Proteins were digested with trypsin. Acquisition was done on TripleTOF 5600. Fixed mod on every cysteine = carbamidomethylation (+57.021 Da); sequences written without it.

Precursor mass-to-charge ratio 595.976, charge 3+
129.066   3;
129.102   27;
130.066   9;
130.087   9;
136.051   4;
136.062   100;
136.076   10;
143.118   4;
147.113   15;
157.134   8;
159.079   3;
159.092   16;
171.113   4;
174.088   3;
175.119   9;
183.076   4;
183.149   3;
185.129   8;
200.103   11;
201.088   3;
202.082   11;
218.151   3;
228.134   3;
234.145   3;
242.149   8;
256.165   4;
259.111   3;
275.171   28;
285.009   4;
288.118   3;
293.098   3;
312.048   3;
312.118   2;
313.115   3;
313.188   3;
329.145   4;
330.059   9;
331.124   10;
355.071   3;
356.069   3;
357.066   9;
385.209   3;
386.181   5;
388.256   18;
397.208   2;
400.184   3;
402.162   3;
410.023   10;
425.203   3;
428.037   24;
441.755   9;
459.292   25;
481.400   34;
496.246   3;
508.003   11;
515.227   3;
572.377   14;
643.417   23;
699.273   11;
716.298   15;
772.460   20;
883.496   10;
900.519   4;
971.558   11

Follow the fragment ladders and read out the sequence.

A neutral mass of 1784.906 Da follows from the precursor at m/z 595.976 with charge 3+.

Reading the y ions from the C-terminus, with water plus a proton (19.018) as the start:
y1 147.113: +128.095 = K
y2 218.151: +71.038 = A
y3 275.171: +57.020 = G
y4 388.256: +113.085 = L/I
y5 459.292: +71.036 = A
y6 572.377: +113.085 = L/I
y7 643.417: +71.040 = A
y8 772.460: +129.043 = E
y9 900.519: +128.059 = Q
y10 971.558: +71.039 = A
How far from the last y ion to MH+? 814.36 = an open gap

Reading from the N-terminal end, the b series starts at a proton (1.007):
b2 202.082: +201.075 = a mass that would fit N + S
b3 331.124: +129.042 = E
b4 402.162: +71.038 = A
b(n) 716.298: +314.136 = a mass that would fit Q + W

Between the cleavages of b 716.298 and y 971.558, by the precursor mass: 99.06 = V

So far the sequence reads [201.075 Da]EA[314.136 Da]VAQEALALGAK, with masses in place of the unread parts. L = Leu or Ile.

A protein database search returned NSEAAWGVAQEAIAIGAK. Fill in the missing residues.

NS accounts for the 201.075 gap (calc. 201.075).
AWG accounts for the 314.136 gap (calc. 314.138).
Total: 1784.906 Da calculated, 1784.906 Da from the precursor.

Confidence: 0.99
Assigned peaks: 147.113 is y1 +K; 218.151 is y2 +A; 275.171 is y3 +G; 388.256 is y4 +I; 459.292 is y5 +A; 572.377 is y6 +I; 643.417 is y7 +A; 772.460 is y8 +E; 900.519 is y9 +Q; 971.558 is y10 +A; 202.082 is b2 +NS; 331.124 is b3 +E; 402.162 is b4 +A; 716.298 is b7 +AWG; 129.102 is y1-H2O; 130.087 is y1-NH3; 883.496 is y9-NH3; 441.755 is y9-H2O 2+; 313.115 is b3-H2O; 699.273 is b7-NH3; 174.088 is a2; 129.066 is GA internal; 143.118 is VA-CO internal; 157.134 is AI-CO internal; 171.113 is VA internal; 183.076 is EA-H2O internal; 185.129 is AI internal; 200.103 is AQ internal; 201.088 is EA internal; 228.134 is GVA internal; 242.149 is AIG internal; 256.165 is AIA internal; 288.118 is SEA internal; 313.188 is AIGA internal; 329.145 is AQE internal; 385.209 is EAIA internal; 386.181 is AAWG internal; 400.184 is AQEA internal; 159.092 is immonium W